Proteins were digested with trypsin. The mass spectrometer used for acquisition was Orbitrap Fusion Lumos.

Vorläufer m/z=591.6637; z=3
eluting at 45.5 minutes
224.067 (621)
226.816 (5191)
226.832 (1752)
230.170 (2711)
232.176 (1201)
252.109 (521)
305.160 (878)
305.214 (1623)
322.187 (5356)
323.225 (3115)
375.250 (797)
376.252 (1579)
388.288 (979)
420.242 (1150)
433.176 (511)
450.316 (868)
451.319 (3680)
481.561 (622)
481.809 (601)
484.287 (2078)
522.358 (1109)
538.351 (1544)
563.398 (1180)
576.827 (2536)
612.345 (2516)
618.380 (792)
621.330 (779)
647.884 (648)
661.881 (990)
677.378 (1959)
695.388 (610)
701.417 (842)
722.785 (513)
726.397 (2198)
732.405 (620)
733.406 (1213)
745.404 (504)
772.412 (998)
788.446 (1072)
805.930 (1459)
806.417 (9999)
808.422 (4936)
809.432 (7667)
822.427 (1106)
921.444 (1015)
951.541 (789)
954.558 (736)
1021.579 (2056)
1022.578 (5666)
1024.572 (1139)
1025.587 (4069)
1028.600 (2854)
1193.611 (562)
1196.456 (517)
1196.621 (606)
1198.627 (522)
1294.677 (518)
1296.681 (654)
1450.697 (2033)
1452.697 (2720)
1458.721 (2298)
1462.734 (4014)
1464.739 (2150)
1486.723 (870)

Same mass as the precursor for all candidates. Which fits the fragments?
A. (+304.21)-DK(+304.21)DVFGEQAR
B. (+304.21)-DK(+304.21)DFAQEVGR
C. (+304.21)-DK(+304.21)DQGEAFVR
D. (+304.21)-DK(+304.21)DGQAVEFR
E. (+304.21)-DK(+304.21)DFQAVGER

D fits best. Matches among the b and y ions: 5 for A, 5 for B, 7 for C, 12 for D and 5 for E.

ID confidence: 99%
Peak annotations:
  322.187 y2
  621.330 y5
  806.417 y7
  921.444 y8
  677.378 y9++
  420.242 b1
  484.287 b3++
  1024.572 b4
  576.827 b5++
  612.345 b6++
  661.881 b7++
  726.397 b8++
  305.160 y2-NH3
  305.214 intact tag